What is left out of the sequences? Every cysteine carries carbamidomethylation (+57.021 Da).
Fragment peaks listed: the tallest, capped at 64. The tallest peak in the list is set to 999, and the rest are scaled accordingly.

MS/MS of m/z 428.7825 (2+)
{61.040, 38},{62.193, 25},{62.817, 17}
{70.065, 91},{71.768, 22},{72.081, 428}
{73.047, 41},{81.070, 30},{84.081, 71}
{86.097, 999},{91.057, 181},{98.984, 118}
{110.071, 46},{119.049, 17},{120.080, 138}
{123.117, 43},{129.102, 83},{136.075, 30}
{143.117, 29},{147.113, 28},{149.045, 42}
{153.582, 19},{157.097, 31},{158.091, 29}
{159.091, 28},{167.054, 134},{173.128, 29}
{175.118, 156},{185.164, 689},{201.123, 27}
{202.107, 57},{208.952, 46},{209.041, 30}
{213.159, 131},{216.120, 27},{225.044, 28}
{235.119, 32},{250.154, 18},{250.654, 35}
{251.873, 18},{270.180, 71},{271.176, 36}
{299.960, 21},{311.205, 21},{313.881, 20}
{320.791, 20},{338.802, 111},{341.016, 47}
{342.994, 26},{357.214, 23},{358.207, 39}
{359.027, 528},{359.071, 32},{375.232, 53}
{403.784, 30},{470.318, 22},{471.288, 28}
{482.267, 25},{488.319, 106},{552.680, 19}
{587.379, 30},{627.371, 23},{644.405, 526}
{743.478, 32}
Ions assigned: 175.118 [y1], 375.232 [y3], 488.319 [y4], 587.379 [y5], 644.405 [y6], 743.478 [y7], 213.159 [b2], 270.180 [b3], 158.091 [y1-NH3], 271.176 [y2-NH3], 358.207 [y3-NH3], 471.288 [y4-NH3], 185.164 [a2], 129.102 [internal VG-CO], 157.097 [internal VG], 173.128 [internal LS-CO], 201.123 [internal LS], 357.214 [internal GVLS], 72.081 [V immonium], 86.097 [L/I immonium]
Putative peptide: LVGVLSLR
Confidence: high
Competing matches: n/a
Calculated monoisotopic mass: 855.5542 Da
Precursor mass error: -4.4 ppm
Backbone bonds with an ion: 6 of 7
Protein: Magnesium transporter MgtE (mgtE, A0A0K2GGS2)
Location: 216-223
Organism: Nitrospira moscoviensis

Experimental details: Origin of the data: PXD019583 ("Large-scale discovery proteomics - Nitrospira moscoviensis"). Taxon: Nitrospira moscoviensis. Peptides were produced with trypsin as the protease. The measurements were made on Q Exactive.